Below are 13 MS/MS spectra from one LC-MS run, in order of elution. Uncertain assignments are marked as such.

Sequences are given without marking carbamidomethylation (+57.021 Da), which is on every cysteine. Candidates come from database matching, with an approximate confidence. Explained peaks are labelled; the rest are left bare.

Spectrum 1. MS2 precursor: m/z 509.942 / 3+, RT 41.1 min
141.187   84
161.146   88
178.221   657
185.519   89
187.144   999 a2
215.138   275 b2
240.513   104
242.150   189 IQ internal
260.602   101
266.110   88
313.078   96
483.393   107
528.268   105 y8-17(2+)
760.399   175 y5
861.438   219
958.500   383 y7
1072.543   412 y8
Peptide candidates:
- TIIQNPTDQQK[GG]K	90%

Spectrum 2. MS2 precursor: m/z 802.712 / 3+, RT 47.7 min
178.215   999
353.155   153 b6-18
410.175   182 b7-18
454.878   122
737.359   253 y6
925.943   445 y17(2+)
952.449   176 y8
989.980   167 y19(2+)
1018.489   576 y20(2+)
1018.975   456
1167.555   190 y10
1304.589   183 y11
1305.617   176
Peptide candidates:
- GGAGGAGGAGGGVYLHSQSQPSSQYR	90%

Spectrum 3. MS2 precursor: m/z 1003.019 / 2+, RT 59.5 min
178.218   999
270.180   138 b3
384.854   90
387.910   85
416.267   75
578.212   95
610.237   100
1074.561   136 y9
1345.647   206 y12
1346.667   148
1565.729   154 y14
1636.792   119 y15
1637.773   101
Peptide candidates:
- VAVVAGYGDVGK[GG]GCAQALR	90%

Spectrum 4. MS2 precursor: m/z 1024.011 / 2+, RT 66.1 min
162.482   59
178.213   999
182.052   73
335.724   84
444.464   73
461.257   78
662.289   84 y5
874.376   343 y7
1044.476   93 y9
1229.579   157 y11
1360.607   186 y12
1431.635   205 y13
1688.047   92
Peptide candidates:
- IIFK[GG]AMGQGLPDEEQEK	90%

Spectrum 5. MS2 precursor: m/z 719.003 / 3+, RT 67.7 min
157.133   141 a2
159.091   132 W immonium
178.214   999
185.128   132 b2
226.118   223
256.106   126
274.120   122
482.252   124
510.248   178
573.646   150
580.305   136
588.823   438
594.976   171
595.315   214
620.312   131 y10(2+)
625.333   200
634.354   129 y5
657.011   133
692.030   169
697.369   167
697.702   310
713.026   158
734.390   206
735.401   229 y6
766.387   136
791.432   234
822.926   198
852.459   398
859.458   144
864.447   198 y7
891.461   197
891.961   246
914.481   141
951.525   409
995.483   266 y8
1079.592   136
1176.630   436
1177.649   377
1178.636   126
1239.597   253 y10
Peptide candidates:
- ALAQEWGCPFMETSAKSK[GG]	50%
- ALAQEWGCPFMETSAK[GG]SK	40%
Localization is not certain.
Further peaks fit a co-eluting peptide: WSVHIAM[Oxidation]HPQVNIYSVTR [z=3] - 274.120 [b2]; 510.248 [b4]; 625.333 [y5]; 852.459 [y7]; 951.525 [y8]; 1079.592 [y9]

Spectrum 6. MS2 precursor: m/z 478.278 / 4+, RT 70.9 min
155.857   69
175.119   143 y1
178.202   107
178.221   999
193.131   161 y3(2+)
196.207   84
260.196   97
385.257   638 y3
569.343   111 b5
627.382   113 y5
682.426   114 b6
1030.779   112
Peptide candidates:
- KQLAQIK[GG]EMVELPLR	90%

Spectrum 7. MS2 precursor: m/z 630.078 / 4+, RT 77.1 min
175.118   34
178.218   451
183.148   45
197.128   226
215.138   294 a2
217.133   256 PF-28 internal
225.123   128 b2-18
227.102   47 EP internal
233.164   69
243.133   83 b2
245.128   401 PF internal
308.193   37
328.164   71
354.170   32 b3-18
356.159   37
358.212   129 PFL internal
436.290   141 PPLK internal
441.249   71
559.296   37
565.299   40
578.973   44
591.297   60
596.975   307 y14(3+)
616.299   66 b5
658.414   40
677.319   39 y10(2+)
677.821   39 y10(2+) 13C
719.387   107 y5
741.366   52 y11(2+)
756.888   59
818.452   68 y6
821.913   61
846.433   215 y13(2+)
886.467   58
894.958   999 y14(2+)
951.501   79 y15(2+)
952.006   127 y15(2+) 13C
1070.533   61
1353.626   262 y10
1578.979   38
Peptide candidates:
- EIEPFLPPLKPDYCVK[GG]QAMK	70%
- EIEPFLPPLKPDYCVKQAMK[GG]	20%
Localization is not certain.

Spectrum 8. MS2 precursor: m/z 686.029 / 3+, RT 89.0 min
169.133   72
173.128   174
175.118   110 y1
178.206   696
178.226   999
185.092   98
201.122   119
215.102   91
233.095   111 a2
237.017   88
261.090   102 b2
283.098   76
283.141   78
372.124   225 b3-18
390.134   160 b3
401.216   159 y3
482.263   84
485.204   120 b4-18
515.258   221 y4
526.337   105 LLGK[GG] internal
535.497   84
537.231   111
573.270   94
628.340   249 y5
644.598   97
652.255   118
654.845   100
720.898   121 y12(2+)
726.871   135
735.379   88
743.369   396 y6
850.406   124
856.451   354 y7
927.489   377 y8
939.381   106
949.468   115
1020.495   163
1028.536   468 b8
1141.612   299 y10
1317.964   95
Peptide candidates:
- EMELLGK[GG]ITALDLNPER	99%

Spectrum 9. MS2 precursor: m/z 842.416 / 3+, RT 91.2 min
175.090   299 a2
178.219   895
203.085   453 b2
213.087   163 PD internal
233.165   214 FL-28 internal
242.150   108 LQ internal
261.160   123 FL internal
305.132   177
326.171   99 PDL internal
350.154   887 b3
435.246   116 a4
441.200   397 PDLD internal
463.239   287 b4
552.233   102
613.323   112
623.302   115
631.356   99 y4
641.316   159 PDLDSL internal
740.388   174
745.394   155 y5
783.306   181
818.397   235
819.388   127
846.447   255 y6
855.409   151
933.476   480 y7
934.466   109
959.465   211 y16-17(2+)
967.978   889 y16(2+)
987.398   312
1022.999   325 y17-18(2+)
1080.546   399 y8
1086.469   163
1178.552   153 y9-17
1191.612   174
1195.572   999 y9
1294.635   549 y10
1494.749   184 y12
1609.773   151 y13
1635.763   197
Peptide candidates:
- AMFLQPDLDSLVDFSTNNQK[GG]K	95%

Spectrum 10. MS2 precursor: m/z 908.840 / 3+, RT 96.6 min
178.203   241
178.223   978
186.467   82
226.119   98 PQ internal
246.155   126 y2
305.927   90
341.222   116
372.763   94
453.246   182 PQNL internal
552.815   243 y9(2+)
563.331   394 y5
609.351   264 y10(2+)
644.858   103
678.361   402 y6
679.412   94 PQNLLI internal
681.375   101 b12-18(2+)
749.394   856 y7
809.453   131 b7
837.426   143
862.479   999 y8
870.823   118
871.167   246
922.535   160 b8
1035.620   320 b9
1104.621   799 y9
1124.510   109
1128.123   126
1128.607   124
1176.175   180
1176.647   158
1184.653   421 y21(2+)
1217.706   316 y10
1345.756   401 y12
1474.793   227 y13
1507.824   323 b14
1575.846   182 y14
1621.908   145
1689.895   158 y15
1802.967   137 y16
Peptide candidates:
- DLKPQNLLINTEGAIK[GG]LADFGLAR	99%

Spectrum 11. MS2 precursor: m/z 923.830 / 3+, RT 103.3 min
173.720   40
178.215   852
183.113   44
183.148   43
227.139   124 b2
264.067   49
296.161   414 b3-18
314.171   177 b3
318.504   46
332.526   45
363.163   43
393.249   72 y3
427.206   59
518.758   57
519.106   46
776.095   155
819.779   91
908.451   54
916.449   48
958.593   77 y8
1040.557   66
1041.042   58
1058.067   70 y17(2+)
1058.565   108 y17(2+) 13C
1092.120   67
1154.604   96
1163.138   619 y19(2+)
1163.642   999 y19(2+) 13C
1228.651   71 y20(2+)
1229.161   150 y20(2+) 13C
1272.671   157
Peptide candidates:
- [Acetyl]-ALSMPLNGLK[GG]EEDKEPLIELFVK	50%
- [Acetyl]-ALSMPLNGLKEEDK[GG]EPLIELFVK	40%
Localization is not certain.

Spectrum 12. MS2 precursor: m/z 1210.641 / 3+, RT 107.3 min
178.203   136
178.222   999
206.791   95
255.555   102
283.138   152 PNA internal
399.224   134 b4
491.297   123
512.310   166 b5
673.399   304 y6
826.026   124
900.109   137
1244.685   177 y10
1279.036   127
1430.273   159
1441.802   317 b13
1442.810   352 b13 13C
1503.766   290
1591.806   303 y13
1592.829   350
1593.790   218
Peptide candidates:
- DAVLLLFANKQDLPNAMAISEMTDK[GG]LGLQSLR	60%

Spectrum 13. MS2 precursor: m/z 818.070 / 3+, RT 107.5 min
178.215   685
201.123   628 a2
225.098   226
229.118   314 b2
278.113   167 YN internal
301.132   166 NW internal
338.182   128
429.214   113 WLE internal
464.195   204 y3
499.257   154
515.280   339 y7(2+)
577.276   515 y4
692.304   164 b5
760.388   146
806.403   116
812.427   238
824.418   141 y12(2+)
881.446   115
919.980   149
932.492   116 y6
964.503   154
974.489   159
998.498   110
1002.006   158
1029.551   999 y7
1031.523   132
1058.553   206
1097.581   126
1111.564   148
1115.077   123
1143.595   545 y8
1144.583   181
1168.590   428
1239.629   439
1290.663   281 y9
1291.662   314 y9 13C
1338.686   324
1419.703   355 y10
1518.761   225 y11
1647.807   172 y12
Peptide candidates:
- DLYNWLEVEFNPLK[GG]LCER	99%
Further peaks fit a co-eluting peptide: HSILYGSLGSVVAGFGHFLFTSR [z=3] - 225.098 [b2]; 338.182 [b3]; 964.503 [y8]; 1111.564 [y9]; 1168.590 [y10]; 1239.629 [y11]; 1338.686 [y12]

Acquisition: The biological source of the sample is Homo sapiens. Experimental condition: strain: HEK293T; material: cells; genotype: mysterin RING finger mutant (H4014N) overexpression; extract: K-ε-GG ubiquitin remnant peptide enrichment. Peptides were generated by digestion with trypsin. Acquisition: HCD on Orbitrap Fusion Lumos.